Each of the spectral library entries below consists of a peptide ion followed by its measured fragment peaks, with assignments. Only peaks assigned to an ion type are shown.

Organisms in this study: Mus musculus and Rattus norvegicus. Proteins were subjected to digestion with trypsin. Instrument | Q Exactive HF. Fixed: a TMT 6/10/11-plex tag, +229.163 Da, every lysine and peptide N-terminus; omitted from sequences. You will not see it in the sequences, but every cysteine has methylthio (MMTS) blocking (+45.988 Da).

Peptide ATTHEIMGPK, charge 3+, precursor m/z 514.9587
774.469 [7] y5
769.397 [6] b5
661.386 [21] y4
640.357 [7] b4
612.364 [4] a4
530.347 [25] y3
503.300 [27] b3
485.289 [9] b3-H2O
475.305 [7] a3
473.326 [17] y2
441.745 [11] b6 2+
402.252 [17] b2
385.203 [56] b5 2+
376.273 [18] y1
374.257 [4] a2
320.682 [22] b4 2+
311.677 [4] b4-H2O 2+
301.205 [9] b1
273.211 [4] a1
237.166 [4] y2 2+
230.169 [34] cleaved tag
110.071 [100] imm. H
Probability: 99%

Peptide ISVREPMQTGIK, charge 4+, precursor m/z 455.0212
797.467 [6] b5-NH3
668.426 [2] b4-NH3
664.859 [17] b10 2+
656.349 [10] b10-NH3 2+
655.855 [8] b10-H2O 2+
647.424 [8] y4
585.827 [15] b8 2+
546.379 [21] y3
529.351 [5] b3
521.797 [30] b7 2+
489.358 [21] y2
430.284 [8] b2
407.751 [13] b5 2+
399.238 [2] b5-NH3 2+
376.273 [100] y1
343.252 [16] b1
343.229 [15] b4 2+
315.258 [7] a1
272.157 [3] int(TGI)
230.169 [44] cleaved tag
112.086 [2] imm. R-NH3
Probability: 99%